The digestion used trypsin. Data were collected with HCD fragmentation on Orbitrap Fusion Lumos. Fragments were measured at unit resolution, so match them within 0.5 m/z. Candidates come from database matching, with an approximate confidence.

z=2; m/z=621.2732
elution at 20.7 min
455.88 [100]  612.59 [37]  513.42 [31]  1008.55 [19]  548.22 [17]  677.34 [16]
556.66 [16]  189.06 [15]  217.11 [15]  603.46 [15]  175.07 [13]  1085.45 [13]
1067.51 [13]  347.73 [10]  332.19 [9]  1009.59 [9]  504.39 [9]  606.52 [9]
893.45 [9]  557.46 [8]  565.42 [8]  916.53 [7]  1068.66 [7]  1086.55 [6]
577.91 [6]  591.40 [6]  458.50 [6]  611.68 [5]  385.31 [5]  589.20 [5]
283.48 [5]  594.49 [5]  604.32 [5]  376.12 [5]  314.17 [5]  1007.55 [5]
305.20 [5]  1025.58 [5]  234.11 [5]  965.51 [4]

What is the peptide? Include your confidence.
* SEDSEEYARR (0.99)

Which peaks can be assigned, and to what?
y1	175.07
a2	189.06
b2	217.11
b3-H2O	314.17
b3	332.19
y5 2+	347.73
y3-NH3	385.31
y7 2+	455.88
y8-H2O 2+	504.39
y8 2+	513.42
b5	548.22
y4	565.42
y9 2+	577.91
precursor-H2O 2+	612.59
b6	677.34
y7-NH3 or b8-H2O	893.45
y8-H2O	1007.55
y8-NH3	1008.55
y8-NH3 isotope	1009.59
y8	1025.58
b9	1067.51
b9 isotope	1068.66